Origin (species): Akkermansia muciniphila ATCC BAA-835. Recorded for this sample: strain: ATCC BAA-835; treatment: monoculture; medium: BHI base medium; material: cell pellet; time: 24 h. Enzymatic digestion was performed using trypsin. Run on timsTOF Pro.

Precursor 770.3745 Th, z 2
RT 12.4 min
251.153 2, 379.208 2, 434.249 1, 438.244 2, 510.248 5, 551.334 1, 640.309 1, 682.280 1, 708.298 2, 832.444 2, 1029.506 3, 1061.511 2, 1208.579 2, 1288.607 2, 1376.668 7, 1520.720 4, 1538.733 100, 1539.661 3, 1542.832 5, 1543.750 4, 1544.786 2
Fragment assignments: y13 1376.67; y11 1208.58; y10 1061.51; y8 832.44; y4 438.24; b6 708.30; y7-H2O++ 379.21; y12++ 640.31; y5 551.33
Rank 1: YPAFNDGSHIHGPK (0.90)
Molecular formula: C70H98N20O20
Precursor mass error: +5.1 ppm
Matched intensity: 14%
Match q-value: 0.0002
Peptide ends: one end was not made by the enzyme
Residues whose order the peaks leave open: N5-D6, G7-H9, H11-K14